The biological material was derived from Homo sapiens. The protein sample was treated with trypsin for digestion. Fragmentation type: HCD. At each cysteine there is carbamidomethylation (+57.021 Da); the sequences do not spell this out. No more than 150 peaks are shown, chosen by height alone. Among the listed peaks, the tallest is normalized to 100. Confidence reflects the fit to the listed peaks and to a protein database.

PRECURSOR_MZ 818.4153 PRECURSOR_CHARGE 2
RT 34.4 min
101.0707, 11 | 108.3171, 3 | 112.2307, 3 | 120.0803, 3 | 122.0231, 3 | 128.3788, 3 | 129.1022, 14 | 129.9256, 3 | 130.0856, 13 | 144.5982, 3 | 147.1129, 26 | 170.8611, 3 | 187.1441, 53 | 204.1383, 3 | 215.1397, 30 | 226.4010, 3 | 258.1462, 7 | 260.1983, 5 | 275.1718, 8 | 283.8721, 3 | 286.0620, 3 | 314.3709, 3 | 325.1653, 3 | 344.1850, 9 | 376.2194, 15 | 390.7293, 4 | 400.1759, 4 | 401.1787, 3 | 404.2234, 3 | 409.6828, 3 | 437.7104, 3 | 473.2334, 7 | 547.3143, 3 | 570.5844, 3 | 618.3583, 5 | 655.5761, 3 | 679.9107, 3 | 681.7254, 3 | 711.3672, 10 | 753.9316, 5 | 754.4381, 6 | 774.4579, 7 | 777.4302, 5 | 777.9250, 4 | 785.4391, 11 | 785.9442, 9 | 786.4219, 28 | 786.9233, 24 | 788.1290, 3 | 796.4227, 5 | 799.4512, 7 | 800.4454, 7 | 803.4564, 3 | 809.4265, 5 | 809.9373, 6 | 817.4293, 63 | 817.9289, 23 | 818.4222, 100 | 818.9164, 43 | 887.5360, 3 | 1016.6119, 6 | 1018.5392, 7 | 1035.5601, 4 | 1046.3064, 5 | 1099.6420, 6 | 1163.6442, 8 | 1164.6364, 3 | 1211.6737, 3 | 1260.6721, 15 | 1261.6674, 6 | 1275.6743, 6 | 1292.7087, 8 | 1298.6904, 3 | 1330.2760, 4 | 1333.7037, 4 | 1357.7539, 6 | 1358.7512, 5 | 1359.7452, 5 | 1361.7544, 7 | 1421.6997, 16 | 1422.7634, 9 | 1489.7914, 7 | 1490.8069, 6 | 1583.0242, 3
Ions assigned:
147.1129	y1 +K
275.1718	y2 +Q
376.2194	y3 +T
618.3583	y5 +IE
774.4579	y6 +R
887.5360	y7 +L
1421.6997	y11
711.3672	y11++
215.1397	b2 +TL
344.1850	b3 +E
473.2334	b4 +E
129.1022	y1-H2O
130.0856	y1-NH3
258.1462	y2-NH3
187.1441	a2
786.4219	precursor-CH4SO++
809.4265	precursor-H2O++
818.4222	precursor++
101.0707	Imm-Q
786.9233	precursor-CH4SO++ isotope
818.9164	precursor++ isotope
Shortlist:
#1 TLEEM[+15.9949]ELRIETQK (99%)
Formula: C68H118N18O26S; Error: -1.5 ppm; Order not shown by the fragments: T1-L2, M5-E6, I9-E10